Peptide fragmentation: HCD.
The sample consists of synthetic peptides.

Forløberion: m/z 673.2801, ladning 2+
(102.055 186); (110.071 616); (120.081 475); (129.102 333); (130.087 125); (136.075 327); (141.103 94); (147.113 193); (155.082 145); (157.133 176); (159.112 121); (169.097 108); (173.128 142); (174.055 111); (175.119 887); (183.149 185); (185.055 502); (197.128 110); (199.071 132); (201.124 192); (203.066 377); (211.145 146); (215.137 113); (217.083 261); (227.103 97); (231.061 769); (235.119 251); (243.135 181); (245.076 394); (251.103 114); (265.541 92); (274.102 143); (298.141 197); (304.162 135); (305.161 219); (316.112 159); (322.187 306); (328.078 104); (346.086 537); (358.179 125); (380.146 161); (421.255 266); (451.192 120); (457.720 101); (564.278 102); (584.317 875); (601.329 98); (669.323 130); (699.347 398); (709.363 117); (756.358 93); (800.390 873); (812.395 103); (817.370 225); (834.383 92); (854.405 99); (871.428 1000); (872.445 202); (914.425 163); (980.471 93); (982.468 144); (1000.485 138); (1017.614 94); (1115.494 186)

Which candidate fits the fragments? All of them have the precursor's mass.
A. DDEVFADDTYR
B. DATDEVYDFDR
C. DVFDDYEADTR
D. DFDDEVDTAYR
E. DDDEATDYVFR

DDDEATDYVFR, option E. b and y ions matched in the spectrum: 3 for A, 1 for B, 1 for C, 1 for D and 11 for E.

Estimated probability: 99%
Peak annotations: y1 +R at 175.119; y2 +F at 322.187; y3 +V at 421.255; y4 +Y at 584.317; y5 +D at 699.347; y6 +T at 800.390; y7 +A at 871.428; y8 +E at 1000.485; y9 +D at 1115.494; b2 +DD at 231.061; b3 +D at 346.086; y2-NH3 at 305.161; y7-NH3 at 854.405; y8-H2O at 982.468; b3-H2O at 328.078; a2 at 203.066; int. TD-H2O at 199.071; int. TD at 217.083; int. DE at 245.076; int. DEA at 316.112; int. TDY at 380.146; imm(E) at 102.055; imm(F) at 120.081; imm(Y) at 136.075